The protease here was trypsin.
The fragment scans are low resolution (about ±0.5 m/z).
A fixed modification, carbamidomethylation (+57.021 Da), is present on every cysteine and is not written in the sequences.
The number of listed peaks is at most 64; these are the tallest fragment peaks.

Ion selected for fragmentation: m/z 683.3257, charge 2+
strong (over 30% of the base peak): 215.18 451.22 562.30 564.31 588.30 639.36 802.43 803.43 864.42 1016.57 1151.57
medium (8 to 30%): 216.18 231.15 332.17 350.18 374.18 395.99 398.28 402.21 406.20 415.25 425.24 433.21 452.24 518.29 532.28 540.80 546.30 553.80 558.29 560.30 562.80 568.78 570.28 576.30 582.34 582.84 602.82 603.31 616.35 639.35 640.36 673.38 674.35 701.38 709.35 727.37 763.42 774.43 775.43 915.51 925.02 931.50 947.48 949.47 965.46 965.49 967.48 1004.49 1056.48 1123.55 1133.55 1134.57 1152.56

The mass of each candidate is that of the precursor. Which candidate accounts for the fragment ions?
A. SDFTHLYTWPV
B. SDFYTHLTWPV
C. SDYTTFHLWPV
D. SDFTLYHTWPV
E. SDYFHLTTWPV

It's D: SDFTLYHTWPV.

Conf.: 0.99
Marked peaks:
215.18  y2
1016.57  y8
802.43  y6
864.42  b7
639.36  y5
451.22  b4
1151.57  b9
564.31  b5
803.43  y6 iso1
546.30  b5-H2O
1152.56  b9 iso1
915.51  y7
350.18  b3
1133.55  b9-H2O
433.21  b4-H2O
965.49  b8
947.48  b8-H2O
640.36  y5 iso1
582.34  y9++
332.17  b3-H2O
727.37  b6
709.35  b6-H2O
1123.55  a9
452.24  b4 iso1